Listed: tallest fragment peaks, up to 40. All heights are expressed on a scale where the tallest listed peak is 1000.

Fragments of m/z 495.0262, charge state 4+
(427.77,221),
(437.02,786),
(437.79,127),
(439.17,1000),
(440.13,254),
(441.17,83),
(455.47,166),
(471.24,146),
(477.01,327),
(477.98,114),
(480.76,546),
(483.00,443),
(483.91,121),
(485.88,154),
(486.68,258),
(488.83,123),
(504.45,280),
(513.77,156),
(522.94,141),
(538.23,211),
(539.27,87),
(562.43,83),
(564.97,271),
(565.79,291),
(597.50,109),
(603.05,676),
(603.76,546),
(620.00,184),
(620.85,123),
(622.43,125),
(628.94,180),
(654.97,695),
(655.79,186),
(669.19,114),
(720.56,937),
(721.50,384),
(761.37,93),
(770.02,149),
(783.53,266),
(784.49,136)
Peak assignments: y3 +YTR = 439.17, y4 +V = 538.23, y5 +M = 669.19, y9^2+ = 564.97, y10^2+ +Q = 628.94, y13^2+ +PIV = 783.53, y15^3+ +IK = 603.05, b6 = 622.43, b10^2+ = 562.43, b12^2+ +GQ = 654.97, b12^3+ = 437.02, b13^2+ +M = 720.56, b13^3+ = 480.76, b14^2+ +V = 770.02, y3 M+1 = 440.13, y4 M+1 = 539.27
Peptide candidates: {"GLIKPIVQHHGQMVYTR": "99%"}
Mods: none | Theoretical neutral mass: 1976.0778 Da | Matched intensity: 56% | Cleavages seen: 9 of 16 | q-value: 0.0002 | Precursor neutral mass: 1976.076 Da | Stretches of unproven order: G1-L2, I3-K4, P5-I6, G11-Q12, Y15-R17

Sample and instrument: Organism: Chlamydomonas reinhardtii. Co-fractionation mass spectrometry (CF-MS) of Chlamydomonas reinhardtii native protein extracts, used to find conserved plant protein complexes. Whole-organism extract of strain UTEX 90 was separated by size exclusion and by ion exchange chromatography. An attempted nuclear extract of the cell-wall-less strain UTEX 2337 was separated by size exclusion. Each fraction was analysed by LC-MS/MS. Sample conditions: run type: fraction series; strain: UTEX 2337 (cell wall-less); material: whole cells; extract: nuclear extract (CelLytic PN kit); method: size exclusion fractionation (BioSep-SEC-s4000), Orbitrap Fusion; fraction: 14. Protein cleavage by trypsin. The fragment scans are low resolution (about ±0.5 m/z).